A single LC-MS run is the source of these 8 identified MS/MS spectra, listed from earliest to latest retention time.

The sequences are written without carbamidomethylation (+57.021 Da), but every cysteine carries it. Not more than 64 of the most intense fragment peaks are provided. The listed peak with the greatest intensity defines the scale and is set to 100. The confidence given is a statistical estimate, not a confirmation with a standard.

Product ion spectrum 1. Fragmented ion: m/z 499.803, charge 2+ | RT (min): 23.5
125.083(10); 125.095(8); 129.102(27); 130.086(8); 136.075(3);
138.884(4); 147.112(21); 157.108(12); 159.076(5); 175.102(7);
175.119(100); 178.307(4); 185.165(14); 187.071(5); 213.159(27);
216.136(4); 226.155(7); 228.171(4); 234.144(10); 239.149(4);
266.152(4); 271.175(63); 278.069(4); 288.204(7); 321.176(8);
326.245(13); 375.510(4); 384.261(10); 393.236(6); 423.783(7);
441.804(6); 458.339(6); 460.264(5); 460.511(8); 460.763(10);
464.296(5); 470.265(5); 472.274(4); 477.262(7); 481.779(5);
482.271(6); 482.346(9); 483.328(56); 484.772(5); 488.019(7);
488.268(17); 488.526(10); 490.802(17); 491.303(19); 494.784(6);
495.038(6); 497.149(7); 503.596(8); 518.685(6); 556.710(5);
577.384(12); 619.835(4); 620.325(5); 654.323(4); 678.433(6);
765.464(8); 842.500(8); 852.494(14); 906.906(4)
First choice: RPPILTSSK (0.99)
Explained intensity: 23%
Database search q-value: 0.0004
Fragment annotation: y(1)-H2O (129.102) | y(1) (147.112) | precursor-H2O^2 isotope (491.303) | precursor-H2O^2 (490.802) | b(8) (852.494) | b(5) (577.384) | y(2) (234.144) | b(7) (765.464) | y(8) (842.500) | y(1)-NH3 (130.086) | y(3) (321.176) | b(6) (678.433) | b(4) (464.296) | y(2)-H2O (216.136)

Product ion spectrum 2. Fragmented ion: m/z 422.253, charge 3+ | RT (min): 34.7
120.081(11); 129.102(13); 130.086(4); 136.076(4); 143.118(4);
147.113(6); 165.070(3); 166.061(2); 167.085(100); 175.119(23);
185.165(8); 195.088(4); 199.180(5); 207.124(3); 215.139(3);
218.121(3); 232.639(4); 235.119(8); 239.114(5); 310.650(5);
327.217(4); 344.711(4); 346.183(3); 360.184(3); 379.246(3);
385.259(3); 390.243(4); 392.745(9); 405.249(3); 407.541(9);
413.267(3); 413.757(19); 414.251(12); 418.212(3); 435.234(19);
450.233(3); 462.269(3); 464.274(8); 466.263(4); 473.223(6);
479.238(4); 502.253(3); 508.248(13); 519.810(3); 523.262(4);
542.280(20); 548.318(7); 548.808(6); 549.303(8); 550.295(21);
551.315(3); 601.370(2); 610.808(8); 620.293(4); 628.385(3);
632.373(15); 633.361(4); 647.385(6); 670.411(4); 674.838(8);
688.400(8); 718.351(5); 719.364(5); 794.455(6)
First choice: RAVHLSDVVLR (0.90)
Explained intensity: 9%
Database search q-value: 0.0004
Species: Homo sapiens
Fragment annotation: y(1) (175.119) | b(4) (464.274) | y(6) (688.400) | b(3) (327.217) | b(4)^2 (232.639) | y(5) (601.370)
Further peaks fit a co-eluting peptide: THPHFVIPYR (3+), giving b(2) (239.114) | y(3) (435.234) | b(4) (473.223) | y(4) (548.318) | b(5) (620.293) | y(5) (647.385) | b(6) (719.364) | y(6) (794.455)

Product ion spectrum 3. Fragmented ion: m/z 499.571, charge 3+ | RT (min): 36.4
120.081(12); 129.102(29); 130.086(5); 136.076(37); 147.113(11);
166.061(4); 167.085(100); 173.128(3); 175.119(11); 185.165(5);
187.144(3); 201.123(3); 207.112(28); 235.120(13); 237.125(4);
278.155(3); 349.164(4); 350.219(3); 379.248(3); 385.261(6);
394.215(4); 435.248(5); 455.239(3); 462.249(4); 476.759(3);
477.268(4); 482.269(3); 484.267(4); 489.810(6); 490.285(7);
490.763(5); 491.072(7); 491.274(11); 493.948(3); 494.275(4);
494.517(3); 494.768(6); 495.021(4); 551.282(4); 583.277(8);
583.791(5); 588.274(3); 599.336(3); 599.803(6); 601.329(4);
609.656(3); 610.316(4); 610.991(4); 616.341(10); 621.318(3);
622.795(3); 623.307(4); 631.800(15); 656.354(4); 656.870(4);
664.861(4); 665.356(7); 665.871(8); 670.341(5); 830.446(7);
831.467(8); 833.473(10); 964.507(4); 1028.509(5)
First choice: AYPHNLM(ox)TFQMK (0.85)
Explained intensity: 33%
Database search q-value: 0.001
Species: Homo sapiens
Fragment annotation: immonium Y (136.076) | y(1)-H2O (129.102) | a(2) (207.112) | y(10)^2 (631.800) | immonium F (120.081) | y(1) (147.113) | y(9)^2 (583.277) | y(10)-CH4SO^2 (599.803) | y(8) (1028.509) | y(1)-NH3 (130.086) | y(9)-CH4SO^2 (551.282) | int(PHN) (349.164) | y(10)-H2O^2 (622.795) | y(2) (278.155)

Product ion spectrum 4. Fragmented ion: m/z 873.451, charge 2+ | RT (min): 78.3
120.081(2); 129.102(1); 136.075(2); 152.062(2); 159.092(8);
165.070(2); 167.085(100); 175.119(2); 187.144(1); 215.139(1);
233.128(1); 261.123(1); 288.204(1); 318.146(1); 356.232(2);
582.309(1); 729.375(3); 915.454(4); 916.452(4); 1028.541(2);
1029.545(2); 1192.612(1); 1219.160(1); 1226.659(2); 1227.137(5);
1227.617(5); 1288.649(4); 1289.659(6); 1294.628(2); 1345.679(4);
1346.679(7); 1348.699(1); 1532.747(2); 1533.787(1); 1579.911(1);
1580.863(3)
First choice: LTWGPYLWFYMLR (0.99)
Explained intensity: 22%
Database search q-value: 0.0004
Species: Homo sapiens
Fragment annotation: immonium W (159.092) | y(6) isotope (916.452) | y(6) (915.454) | y(10) (1345.679) | y(9) (1288.649) | y(5) (729.375) | immonium F (120.081) | immonium Y (136.075) | y(7) isotope (1029.545) | y(1) (175.119) | y(7) (1028.541) | a(2) (187.144) | b(2) (215.139) | y(4) (582.309) | y(2) (288.204)

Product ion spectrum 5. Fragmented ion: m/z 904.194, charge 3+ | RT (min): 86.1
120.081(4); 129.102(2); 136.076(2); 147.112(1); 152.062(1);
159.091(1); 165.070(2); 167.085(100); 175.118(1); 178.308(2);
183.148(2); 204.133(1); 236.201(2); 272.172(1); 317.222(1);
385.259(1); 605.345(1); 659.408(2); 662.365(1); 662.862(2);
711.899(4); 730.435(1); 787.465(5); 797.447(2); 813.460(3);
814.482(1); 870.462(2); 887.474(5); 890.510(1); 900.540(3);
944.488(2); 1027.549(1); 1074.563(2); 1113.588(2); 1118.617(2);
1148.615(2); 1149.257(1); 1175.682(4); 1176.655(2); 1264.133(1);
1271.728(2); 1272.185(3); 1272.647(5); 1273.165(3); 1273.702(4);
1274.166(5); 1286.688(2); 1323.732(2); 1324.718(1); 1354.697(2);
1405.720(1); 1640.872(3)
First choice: VRPTVLM(ox)PLWNVLGFALGAGTALLGK (0.90)
Explained intensity: 21%
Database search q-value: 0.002
Species: Homo sapiens
Fragment annotation: y(9) (787.465) | y(13) (1175.682) | b(25)-H2O^2 (1273.702) | b(2)-NH3^2 (120.081) | b(12)^2 (711.899) | b(7) (813.460) | y(10) (900.540) | y(1)-H2O (129.102) | b(11)^2 isotope (662.862) | b(11) (1323.732) | y(14)-NH3 (1271.728) | y(7) (659.408) | y(3) (317.222) | y(2) (204.133) | b(10)^2 (605.345) | b(11)^2 (662.365) | immonium W (159.091) | y(1) (147.112) | y(8) (730.435)

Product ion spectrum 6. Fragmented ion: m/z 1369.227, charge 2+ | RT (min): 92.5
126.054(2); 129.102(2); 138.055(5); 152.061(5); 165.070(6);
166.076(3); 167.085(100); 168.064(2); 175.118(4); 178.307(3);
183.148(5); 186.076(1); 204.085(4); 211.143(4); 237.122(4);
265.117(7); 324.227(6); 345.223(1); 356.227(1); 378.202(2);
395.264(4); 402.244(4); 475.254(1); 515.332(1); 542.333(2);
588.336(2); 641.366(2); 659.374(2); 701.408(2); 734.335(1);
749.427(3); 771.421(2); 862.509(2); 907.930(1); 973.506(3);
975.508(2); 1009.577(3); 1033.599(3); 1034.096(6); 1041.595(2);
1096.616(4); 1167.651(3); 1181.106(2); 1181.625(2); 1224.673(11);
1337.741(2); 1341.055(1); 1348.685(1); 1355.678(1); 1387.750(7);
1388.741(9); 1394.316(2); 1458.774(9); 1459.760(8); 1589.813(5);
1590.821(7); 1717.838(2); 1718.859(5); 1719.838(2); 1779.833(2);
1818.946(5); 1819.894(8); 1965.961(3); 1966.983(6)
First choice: TYIPILAFTQMAYGASFLSFLGGIR (0.90) / TYIPIALFTQMAYGASFLSFLGGIR (0.05)
The order of two neighbouring residues is in doubt.
Explained intensity: 33%
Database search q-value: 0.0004
Species: Homo sapiens
Fragment annotation (first sequence): y(12) (1224.673) | y(14) (1458.774) | y(13) isotope (1388.741) | y(13) (1387.750) | b(2) (265.117) | y(15) isotope (1590.821) | int(IPI) (324.227) | y(15) (1589.813) | y(10) (1096.616) | int(PILA) (395.264) | y(1) (175.118) | y(4) (402.244) | a(2) (237.122) | y(7) (749.427) | y(9) (1009.577) | y(18) (1965.961) | y(11) (1167.651) | int(PILAF) (542.333) | b(3) (378.202) | b(5) (588.336) | y(8) (862.509) | y(5) (515.332) | y(3) (345.223) | b(4) (475.254)

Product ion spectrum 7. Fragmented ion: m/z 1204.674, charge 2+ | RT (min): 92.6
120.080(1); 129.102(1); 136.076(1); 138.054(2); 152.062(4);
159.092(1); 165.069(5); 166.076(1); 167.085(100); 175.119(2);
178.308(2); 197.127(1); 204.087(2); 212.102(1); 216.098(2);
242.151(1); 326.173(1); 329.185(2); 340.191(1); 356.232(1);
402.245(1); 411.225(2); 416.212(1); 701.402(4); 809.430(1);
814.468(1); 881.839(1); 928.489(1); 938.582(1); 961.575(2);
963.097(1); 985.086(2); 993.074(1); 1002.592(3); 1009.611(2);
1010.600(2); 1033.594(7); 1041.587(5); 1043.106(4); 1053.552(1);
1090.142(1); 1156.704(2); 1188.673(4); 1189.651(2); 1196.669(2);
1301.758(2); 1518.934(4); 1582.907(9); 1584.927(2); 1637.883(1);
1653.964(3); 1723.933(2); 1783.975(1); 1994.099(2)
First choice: SQLSPLEAPALLWGLLM(ox)AVGAVR (0.90)
Explained intensity: 14%
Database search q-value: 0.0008
Species: Homo sapiens
Fragment annotation: y(15) (1582.907) | y(11) (1188.673) | y(16) (1653.964) | y(10) (1002.592) | b(3) (329.185) | b(2) (216.098) | y(1) (175.119) | y(12) (1301.758) | y(4) (402.245) | b(4) (416.212) | immonium W (159.092) | y(10)-CH4SO (938.582)

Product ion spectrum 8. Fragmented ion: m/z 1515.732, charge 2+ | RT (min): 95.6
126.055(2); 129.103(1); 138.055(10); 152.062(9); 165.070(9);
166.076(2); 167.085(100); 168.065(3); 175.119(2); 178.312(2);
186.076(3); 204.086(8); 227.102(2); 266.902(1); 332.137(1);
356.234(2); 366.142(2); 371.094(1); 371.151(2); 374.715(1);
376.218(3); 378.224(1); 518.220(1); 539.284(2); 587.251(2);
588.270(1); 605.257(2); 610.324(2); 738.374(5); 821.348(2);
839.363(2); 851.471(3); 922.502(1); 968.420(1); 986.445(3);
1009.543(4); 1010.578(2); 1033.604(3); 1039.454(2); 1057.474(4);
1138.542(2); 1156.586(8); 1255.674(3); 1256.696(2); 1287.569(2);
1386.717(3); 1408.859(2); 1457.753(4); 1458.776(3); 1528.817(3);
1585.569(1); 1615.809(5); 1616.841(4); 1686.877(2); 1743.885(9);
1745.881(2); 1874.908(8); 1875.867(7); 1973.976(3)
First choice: SGPEYASFFAVMGASAAMVFSALGAAYGTAK (0.90)
Explained intensity: 32%
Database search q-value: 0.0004
Species: Homo sapiens
Fragment annotation: y(19) (1743.885) | y(12) (1156.586) | y(20) (1874.908) | y(17) (1615.809) | y(8) (738.374) | y(15) (1457.753) | b(10) (1057.474) | y(11) (1009.543) | y(9) (851.471) | y(14) (1386.717) | y(4) (376.218) | b(9) (986.445) | y(13) (1255.674) | y(21) (1973.976) | b(6)-H2O (587.251) | b(10)-H2O (1039.454) | y(6) (610.324) | b(11)-H2O (1138.542) | y(18) (1686.877) | b(8) (839.363) | b(6) (605.257) | y(5) (539.284) | b(8)-H2O (821.348) | b(4) (371.151) | b(12) (1287.569) | y(10) (922.502) | b(9)-H2O (968.420) | y(1)-H2O (129.103)

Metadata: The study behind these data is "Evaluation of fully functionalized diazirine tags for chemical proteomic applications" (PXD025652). Species of origin: Homo sapiens. The protein sample was treated with trypsin for digestion. Data were collected with HCD fragmentation on Orbitrap Fusion Lumos.